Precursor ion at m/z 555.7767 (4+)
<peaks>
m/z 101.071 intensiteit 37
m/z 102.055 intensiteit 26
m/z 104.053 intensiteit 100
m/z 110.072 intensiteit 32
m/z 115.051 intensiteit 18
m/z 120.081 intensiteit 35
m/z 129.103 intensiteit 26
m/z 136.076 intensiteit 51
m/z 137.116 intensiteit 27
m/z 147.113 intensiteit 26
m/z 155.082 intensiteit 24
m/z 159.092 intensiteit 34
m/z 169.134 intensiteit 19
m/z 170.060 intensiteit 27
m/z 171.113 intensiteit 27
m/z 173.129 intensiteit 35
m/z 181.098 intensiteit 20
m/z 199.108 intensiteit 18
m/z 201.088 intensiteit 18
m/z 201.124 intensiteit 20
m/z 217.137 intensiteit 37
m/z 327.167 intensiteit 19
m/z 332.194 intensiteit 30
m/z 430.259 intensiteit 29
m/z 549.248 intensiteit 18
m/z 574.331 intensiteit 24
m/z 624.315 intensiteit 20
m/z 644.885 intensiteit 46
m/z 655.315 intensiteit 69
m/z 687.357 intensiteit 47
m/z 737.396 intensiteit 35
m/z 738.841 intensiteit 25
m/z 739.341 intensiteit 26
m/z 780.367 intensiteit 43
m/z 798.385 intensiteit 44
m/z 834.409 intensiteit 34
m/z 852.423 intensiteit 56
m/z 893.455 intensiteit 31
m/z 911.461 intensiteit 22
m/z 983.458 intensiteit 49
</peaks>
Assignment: MLEHLSSLPTQ(+0.98)MDYKGQKL
Probability: 35%
Other contenders: MLEHLSSLPTQMDYKGQ(+0.98)KL - 25%; anything else - 40%
These differ only in where the modification sits.
Measured neutral mass: 2219.078 Da
Annotation for the first candidate: 101.071 = imm Q, 102.055 = imm E, 104.053 = imm M, 110.072 = imm H, 136.076 = imm Y, 217.137 = a2, 624.315 = b5, 655.315 = y11^2, 780.367 = b7-H2O, 798.385 = b7, 893.455 = b8-H2O, 911.461 = b8

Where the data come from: Sample source (organism): Homo sapiens. Fragmentation = HCD.